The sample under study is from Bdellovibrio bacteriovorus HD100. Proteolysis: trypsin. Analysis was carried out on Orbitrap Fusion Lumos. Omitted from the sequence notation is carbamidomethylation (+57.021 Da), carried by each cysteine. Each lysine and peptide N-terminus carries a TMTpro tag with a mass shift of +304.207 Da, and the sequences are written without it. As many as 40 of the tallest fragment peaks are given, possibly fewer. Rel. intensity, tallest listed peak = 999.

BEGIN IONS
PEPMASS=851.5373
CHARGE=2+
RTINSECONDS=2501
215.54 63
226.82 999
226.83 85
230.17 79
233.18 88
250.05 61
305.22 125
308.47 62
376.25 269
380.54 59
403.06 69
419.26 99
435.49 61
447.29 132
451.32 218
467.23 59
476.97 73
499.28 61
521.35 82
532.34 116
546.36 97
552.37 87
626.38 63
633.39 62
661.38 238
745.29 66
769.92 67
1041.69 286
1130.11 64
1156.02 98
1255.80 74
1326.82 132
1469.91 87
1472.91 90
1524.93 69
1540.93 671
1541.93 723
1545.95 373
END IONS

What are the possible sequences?
AAVDASKK
Confidence: 95%

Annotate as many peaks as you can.
- 305.22: intact tag
- 376.25: b1
- 447.29: b2
- 451.32: y1
- 521.35: y4++
- 546.36: b3
- 626.38: b7++
- 633.39: a4
- 661.38: b4
- 1041.69: y4
- 1326.82: y7

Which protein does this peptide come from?
Uncharacterized protein (Bd2697, Q6MJS2), residues 262 to 269.

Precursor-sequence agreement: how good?
The calculated m/z comes out at 851.5376, for an error of -0.4 ppm.